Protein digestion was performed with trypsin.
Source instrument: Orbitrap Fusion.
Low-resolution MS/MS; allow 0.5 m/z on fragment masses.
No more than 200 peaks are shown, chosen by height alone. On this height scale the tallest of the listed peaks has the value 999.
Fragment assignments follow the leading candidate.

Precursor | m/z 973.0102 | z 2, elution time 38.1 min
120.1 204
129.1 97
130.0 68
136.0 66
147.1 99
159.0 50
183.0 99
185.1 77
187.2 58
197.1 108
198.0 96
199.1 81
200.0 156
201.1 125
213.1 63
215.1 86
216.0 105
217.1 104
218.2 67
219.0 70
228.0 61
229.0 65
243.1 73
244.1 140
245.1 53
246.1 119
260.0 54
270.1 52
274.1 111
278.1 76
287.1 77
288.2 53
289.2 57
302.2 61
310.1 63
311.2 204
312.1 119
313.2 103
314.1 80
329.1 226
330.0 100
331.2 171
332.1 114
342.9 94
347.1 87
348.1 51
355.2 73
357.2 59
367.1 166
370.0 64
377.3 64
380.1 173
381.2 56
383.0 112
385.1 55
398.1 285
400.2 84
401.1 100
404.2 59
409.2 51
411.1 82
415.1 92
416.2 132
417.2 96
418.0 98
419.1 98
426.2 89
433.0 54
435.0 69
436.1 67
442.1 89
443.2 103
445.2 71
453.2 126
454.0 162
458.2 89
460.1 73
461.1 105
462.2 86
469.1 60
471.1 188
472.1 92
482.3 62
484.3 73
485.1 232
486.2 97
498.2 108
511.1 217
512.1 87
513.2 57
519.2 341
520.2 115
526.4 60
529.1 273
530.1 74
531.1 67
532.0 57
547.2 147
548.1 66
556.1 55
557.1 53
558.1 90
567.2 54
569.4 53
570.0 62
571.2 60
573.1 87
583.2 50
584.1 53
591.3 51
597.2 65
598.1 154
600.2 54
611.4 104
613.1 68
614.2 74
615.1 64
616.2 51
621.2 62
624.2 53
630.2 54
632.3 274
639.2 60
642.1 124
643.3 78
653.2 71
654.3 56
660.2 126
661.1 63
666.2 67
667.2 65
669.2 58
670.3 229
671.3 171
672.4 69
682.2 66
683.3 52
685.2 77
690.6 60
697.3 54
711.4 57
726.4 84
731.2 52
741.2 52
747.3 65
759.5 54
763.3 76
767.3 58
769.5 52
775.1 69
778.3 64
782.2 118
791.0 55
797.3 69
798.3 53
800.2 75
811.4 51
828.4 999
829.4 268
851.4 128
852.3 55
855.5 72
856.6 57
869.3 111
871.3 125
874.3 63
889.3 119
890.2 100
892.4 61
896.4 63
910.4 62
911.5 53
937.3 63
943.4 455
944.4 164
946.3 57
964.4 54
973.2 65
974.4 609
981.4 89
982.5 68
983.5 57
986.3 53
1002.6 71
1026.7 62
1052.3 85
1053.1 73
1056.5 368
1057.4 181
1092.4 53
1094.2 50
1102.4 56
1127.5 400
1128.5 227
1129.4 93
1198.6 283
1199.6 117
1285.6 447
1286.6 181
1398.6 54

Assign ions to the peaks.
147.1 y1 | 331.2 y3 | 462.2 y4 | 519.2 y5 | 632.3 y6 | 828.4 y8 | 943.4 y9 | 1056.5 y10 | 1127.5 y11 | 1198.6 y12 | 1285.6 y13 | 329.1 b3 | 416.2 b4 | 547.2 b5 | 660.2 b6 | 889.3 b9 | 129.1 y1-H2O | 200.0 y2-H2O | 445.2 y4-NH3 | 811.4 y8-NH3 | 183.0 b2-H2O | 398.1 b4-H2O | 529.1 b5-H2O | 642.1 b6-H2O | 871.3 b9-H2O | 520.2 y5 isotope | 548.1 b5 isotope | 661.1 b6 isotope | 829.4 y8 isotope | 944.4 y9 isotope | 1057.4 y10 isotope | 1128.5 y11 isotope | 1199.6 y12 isotope | 1286.6 y13 isotope

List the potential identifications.
EAQSMISAAIDPVIGMLAK, probability 99%

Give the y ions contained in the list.
y1, y3, y4, y5, y6, y8, y9, y10, y11, y12 and y13.